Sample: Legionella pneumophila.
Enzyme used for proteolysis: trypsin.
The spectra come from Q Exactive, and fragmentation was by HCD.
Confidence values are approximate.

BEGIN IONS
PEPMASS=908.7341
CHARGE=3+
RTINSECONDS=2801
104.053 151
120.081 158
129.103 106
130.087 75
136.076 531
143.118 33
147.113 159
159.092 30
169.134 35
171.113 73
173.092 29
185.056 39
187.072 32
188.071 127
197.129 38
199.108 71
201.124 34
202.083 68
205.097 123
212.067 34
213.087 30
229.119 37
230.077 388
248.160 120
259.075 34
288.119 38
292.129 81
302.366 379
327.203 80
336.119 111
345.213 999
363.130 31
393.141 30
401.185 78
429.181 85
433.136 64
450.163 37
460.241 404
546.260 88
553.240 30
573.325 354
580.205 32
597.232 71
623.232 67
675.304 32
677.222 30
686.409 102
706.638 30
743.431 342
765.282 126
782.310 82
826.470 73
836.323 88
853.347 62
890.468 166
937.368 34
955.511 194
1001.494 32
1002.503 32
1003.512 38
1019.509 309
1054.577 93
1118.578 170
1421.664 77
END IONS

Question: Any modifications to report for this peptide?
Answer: Yes, as follows: oxidation on M18.

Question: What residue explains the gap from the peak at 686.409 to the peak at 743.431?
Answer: The peaks are 57.022 apart, matching glycine (G) with residue mass 57.021.

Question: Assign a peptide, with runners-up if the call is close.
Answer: DNYGFNAATGEYGDMVEM[Oxidation]GILDPTK [0.99]

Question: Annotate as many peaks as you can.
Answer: 345.213 -> y3+, 136.076 -> imm Y, 460.241 -> y4+, 230.077 -> b2+, 573.325 -> y5+, 743.431 -> y7+, 1019.509 -> y9+, 955.511 -> y9-CH4SO+, 1118.578 -> y10+, 890.468 -> y8+, 147.113 -> y1+, 120.081 -> imm F, 104.053 -> imm M, 765.282 -> b7-NH3+, 205.097 -> GF internal, 248.160 -> y2+, 336.119 -> YGD internal, 129.103 -> y1-H2O+, 686.409 -> y6+, 1054.577 -> y10-CH4SO+, 836.323 -> b8-NH3+, 782.310 -> b7+, 327.203 -> y3-H2O+, 1421.664 -> y13+, 130.087 -> y1-NH3+, 826.470 -> y8-CH4SO+, 171.113 -> GI internal, 597.232 -> b5+, 199.108 -> PT internal, 202.083 -> a2+, 433.136 -> b4-NH3+, 853.347 -> b8+, 288.119 -> TGE internal, 1003.512 -> y9-H2O+ 2nd isotope, 450.163 -> b4+, 229.119 -> VE internal, 212.067 -> b2-H2O+, 937.368 -> b9-NH3+, 201.124 -> VE-CO internal, 143.118 -> GI-CO internal, 1002.503 -> y9-H2O+ isotope, 1001.494 -> y9-H2O+, 187.072 -> GE internal, 580.205 -> b5-NH3+, 213.087 -> DP internal, 393.141 -> b3+, 173.092 -> AT internal

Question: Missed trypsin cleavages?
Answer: Zero missed sites.

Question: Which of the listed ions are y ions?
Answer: y1, y2, y3, y4, y5, y6, y7, y8, y9, y10 and y13.

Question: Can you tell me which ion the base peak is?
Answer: mz=345.213; ion=y3+; description=the last 3 residues (PTK), charge 1+